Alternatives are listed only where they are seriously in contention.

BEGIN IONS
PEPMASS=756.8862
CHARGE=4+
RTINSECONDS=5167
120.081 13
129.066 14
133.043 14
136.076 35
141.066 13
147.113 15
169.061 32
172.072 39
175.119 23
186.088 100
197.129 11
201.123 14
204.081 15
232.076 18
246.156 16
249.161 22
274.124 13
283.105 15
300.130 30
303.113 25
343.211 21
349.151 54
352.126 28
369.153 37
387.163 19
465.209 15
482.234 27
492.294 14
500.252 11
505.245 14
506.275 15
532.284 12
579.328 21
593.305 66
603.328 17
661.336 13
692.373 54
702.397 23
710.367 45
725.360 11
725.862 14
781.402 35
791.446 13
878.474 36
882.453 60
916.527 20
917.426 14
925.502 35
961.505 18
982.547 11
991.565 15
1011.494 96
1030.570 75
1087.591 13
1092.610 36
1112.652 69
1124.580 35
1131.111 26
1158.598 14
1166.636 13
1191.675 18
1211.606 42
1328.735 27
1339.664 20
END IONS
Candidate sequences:
1) GQYLC[Carbamidomethyl]AASNPLGVDHLHVTLSVVSYPAR (almost certain, 99%)
Precursor mass error: -4.3 ppm
Explained intensity: 47%
Cleavages seen: 19 of 27
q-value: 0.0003
From protein: Immunoglobulin superfamily member 10 (Igsf10, Q3V1M1)
Protein's organism: Mus musculus
Residues the ladder does not order: G1-Q2, L4-A6, P10-L11, G12-L16
Peak annotations: y1 = 175.119, y2 = 246.156, y3 = 343.211, y4 = 506.275, y5 = 593.305, y6 = 692.373, y7 = 791.446, y8 = 878.474, y9 = 991.565, y10 = 1092.610, y11 = 1191.675, y12 = 1328.735, y17++ = 925.502, y19++ = 1030.570, y20++ = 1087.591, y21++ = 1131.111, y22++ = 1166.636, b2 = 186.088, b3 = 349.151, b2-NH3 = 169.061, VT internal = 201.123, C[Carbamidomethyl]A-CO internal = 204.081, C[Carbamidomethyl]A internal = 232.076, LC[Carbamidomethyl] internal = 274.124, C[Carbamidomethyl]AA internal = 303.113, imm C(cam) = 133.043, imm Y = 136.076

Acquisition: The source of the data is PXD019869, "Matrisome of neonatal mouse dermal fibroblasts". Organism: Mus musculus. Fibroblast-derived ECM decellularized (Triton X-100, ammonium hydroxide), solubilized in 8 M urea/DTT, deglycosylated, Lys-C/trypsin digested; nanoLC C18 120-min gradient, Orbitrap Velos Pro, data-dependent top-10 HCD. The sample: material: extracellular matrix deposited by neonatal dermal fibroblasts; genotype: wild type; extract: decellularized matrix, urea solubilized, deglycosylated, Lys-C/trypsin digest. The digest was prepared with trypsin. Instrument: LTQ Orbitrap Velos.